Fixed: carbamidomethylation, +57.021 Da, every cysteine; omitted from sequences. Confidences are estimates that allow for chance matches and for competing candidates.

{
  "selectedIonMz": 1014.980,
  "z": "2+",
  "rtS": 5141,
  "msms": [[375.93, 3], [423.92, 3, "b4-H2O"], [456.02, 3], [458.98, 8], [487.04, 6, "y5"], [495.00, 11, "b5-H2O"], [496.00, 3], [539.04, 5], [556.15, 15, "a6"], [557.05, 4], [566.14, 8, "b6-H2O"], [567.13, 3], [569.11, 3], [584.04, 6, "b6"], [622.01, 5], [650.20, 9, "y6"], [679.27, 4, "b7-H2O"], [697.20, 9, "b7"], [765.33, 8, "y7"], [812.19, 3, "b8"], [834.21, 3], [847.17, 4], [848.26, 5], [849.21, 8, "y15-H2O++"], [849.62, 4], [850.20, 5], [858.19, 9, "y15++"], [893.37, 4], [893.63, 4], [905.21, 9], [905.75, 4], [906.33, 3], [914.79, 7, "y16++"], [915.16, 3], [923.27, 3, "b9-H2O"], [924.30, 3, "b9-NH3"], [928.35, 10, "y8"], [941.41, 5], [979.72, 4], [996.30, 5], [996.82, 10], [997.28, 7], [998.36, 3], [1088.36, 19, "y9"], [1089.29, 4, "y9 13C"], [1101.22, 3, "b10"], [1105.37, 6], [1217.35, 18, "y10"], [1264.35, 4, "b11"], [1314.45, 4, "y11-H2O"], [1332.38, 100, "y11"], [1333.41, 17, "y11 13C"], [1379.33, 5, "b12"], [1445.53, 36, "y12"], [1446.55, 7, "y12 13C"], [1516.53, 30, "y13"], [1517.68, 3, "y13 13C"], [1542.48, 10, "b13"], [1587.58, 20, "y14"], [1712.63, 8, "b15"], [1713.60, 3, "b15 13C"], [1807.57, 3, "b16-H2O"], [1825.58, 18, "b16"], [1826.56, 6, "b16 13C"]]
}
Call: EALQAAIDECYDYGLLGK 99%
Elemental formula: C89H137N21O31S; Monoisotopic mass: 2027.9510 Da; Share of listed intensity explained: 78%; Bonds covered: 14 of 17; Observed mass: 2027.945 Da

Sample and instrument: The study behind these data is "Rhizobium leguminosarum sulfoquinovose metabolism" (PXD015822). Source species: Rhizobium cf. leguminosarum. The sample: material: whole cell lysate; treatment: sulfoquinovose. The digestion used trypsin. Instrument and fragmentation method: LTQ Orbitrap Elite, CID. Expect fragment mass errors of up to 0.5 m/z.